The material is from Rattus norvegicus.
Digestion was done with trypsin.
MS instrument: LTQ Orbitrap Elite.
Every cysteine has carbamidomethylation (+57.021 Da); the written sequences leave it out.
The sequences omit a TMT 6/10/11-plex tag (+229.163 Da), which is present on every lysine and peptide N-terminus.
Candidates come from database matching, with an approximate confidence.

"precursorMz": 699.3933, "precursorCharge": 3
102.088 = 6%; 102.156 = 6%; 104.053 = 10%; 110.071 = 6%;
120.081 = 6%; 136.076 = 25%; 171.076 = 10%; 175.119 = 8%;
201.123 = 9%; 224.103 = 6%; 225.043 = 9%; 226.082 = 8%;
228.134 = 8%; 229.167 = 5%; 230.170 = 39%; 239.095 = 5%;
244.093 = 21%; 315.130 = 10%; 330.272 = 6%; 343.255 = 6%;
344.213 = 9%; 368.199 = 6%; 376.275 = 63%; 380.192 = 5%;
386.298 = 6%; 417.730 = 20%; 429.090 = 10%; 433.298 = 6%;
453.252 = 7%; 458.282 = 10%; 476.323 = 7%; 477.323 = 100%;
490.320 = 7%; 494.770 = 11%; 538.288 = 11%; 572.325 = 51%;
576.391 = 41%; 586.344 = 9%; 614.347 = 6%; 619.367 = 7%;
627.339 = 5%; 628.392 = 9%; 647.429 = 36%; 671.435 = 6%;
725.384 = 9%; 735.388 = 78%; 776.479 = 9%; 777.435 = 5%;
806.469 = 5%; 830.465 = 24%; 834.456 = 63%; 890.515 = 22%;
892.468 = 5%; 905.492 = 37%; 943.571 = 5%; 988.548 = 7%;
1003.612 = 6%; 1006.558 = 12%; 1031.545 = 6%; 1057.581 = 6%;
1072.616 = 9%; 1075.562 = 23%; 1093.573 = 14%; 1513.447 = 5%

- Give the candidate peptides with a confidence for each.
  NLDYVATSINEAVTK (almost certain)

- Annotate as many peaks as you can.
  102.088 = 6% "none"; 102.156 = 6% "none"; 104.053 = 10% "none"; 110.071 = 6% "none";
120.081 = 6% "none"; 136.076 = 25% "Y immonium"; 171.076 = 10% "none"; 175.119 = 8% "none";
201.123 = 9% "internal-SI"; 224.103 = 6% "none"; 225.043 = 9% "none"; 226.082 = 8% "internal-NE-18";
228.134 = 8% "internal-IN"; 229.167 = 5% "none"; 230.170 = 39% "whole tag"; 239.095 = 5% "none";
244.093 = 21% "internal-NE"; 315.130 = 10% "internal-NEA"; 330.272 = 6% "none"; 343.255 = 6% "none";
344.213 = 9% "b1"; 368.199 = 6% "none"; 376.275 = 63% "y1"; 380.192 = 5% "none";
386.298 = 6% "none"; 417.730 = 20% "none"; 429.090 = 10% "none"; 433.298 = 6% "none";
453.252 = 7% "none"; 458.282 = 10% "none"; 476.323 = 7% "none"; 477.323 = 100% "y2";
490.320 = 7% "none"; 494.770 = 11% "none"; 538.288 = 11% "none"; 572.325 = 51% "b3";
576.391 = 41% "y3"; 586.344 = 9% "none"; 614.347 = 6% "none"; 619.367 = 7% "none";
627.339 = 5% "none"; 628.392 = 9% "none"; 647.429 = 36% "y4"; 671.435 = 6% "none";
725.384 = 9% "none"; 735.388 = 78% "b4"; 776.479 = 9% "y5"; 777.435 = 5% "none";
806.469 = 5% "none"; 830.465 = 24% "none"; 834.456 = 63% "b5"; 890.515 = 22% "y6";
892.468 = 5% "none"; 905.492 = 37% "b6"; 943.571 = 5% "none"; 988.548 = 7% "none";
1003.612 = 6% "none"; 1006.558 = 12% "none"; 1031.545 = 6% "none"; 1057.581 = 6% "none";
1072.616 = 9% "y8-18"; 1075.562 = 23% "b8-18"; 1093.573 = 14% "b8"; 1513.447 = 5% "none"

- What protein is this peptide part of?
  Aspartate aminotransferase, cytoplasmic (Got1, P13221), residues 397 to 411.

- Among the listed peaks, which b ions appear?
  b1, b3, b4, b5, b6 and b8.

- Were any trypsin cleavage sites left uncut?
  None present.

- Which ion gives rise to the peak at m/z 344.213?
  It is b1 at m/z 344.213: the first residue (N), charge 1+.